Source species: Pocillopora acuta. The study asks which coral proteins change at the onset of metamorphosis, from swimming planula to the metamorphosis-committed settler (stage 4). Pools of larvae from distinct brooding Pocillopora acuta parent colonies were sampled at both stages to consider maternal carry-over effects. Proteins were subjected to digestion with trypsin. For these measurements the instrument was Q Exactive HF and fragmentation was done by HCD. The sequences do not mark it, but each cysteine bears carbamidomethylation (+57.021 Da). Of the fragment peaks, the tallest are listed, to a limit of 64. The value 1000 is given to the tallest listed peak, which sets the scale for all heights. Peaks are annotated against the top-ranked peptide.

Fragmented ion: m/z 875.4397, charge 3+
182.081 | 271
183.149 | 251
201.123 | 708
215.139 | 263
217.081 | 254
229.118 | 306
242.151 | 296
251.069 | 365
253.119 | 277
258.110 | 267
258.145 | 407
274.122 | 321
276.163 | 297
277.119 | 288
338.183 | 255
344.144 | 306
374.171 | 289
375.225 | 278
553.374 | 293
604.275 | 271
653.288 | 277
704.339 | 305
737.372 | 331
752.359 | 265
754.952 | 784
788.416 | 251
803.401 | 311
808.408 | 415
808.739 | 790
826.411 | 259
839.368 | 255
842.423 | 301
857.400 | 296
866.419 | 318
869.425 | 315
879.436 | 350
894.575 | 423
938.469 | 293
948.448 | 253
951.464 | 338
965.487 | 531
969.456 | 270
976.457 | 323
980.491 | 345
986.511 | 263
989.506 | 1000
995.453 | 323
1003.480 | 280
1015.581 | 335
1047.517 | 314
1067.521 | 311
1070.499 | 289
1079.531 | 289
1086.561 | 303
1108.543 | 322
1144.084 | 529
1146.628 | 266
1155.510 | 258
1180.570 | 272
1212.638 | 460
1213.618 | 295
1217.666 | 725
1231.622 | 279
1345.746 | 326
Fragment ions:
- b2, 201.123
- y2-H2O, 258.145
- b3, 338.183
- y3, 375.225
- b6, 653.288
- b12^2, 704.339
- b7, 752.359
- y21^3, 808.739
- y22^3, 842.423
- b9, 995.453
- b18-H2O^2, 1003.480
- y19^2, 1086.561
- y20^2, 1144.084
- y10, 1146.628
- y11, 1217.666
- y12, 1345.746
Proposed sequence: VTHDEAVNEFHKAEETVSLLVEK
Certainty: fairly confident
Modified residues: none; Molecular formula: C115H182N30O40; Theoretical neutral mass: 2623.3130 Da; Error: -6.0 ppm; Intensity explained: 28%; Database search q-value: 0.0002; Residues whose order the peaks leave open: E5-A6, N8-E9, F10-H11, E14-L20, V21-K23